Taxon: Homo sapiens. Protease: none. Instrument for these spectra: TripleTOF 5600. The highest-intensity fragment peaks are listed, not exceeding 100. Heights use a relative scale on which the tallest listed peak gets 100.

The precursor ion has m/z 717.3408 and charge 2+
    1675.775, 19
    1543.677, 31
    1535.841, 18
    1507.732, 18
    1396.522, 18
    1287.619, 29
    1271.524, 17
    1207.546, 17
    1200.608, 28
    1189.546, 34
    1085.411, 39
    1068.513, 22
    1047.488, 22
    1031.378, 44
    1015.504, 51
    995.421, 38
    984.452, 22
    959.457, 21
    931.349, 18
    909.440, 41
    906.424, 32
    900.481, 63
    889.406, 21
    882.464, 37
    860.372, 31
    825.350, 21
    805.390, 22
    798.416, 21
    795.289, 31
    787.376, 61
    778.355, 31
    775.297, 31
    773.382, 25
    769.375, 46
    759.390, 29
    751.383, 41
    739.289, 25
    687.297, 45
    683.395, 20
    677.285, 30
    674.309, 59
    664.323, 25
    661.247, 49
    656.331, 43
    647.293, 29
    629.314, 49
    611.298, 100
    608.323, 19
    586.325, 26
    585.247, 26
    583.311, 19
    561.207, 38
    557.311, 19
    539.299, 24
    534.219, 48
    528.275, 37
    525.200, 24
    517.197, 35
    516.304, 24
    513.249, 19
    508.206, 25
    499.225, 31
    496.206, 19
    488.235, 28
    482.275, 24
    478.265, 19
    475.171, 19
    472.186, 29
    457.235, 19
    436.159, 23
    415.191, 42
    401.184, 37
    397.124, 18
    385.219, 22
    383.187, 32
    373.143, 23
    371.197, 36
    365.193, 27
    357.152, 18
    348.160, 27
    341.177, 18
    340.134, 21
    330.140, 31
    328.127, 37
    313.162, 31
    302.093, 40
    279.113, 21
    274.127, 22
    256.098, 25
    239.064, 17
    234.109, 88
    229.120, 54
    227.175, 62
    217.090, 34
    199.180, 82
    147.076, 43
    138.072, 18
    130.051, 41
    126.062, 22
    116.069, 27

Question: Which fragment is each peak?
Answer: 130.051 (y1-NH3) | 147.076 (y1) | 199.180 (a2) | 217.090 (y2-NH3) | 227.175 (b2) | 234.109 (y2) | 330.140 (y3-H2O) | 348.160 (y3) | 371.197 (int. ALDA) | 401.184 (y4-H2O) | 415.191 (int. LDDA) | 457.235 (b4) | 517.197 (y5-NH3) | 528.275 (b5) | 534.219 (y5) | 611.298 (b6-H2O) | 629.314 (b6) | 647.293 (y6) | 759.390 (a8) | 769.375 (b8-H2O) | 787.376 (b8) | 805.390 (y8) | 882.464 (b9-H2O) | 889.406 (y9-NH3) | 900.481 (b9) | 906.424 (y9) | 959.457 (y10-H2O) | 1015.504 (b10) | 1068.513 (b11-H2O) | 1189.546 (y12-H2O) | 1200.608 (b12) | 1207.546 (y12) | 1287.619 (b13)

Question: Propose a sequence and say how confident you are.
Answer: ILDDATSALDANSQ - 0.99

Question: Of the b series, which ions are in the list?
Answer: b2, b4, b5, b6, b8, b9, b10, b12 and b13.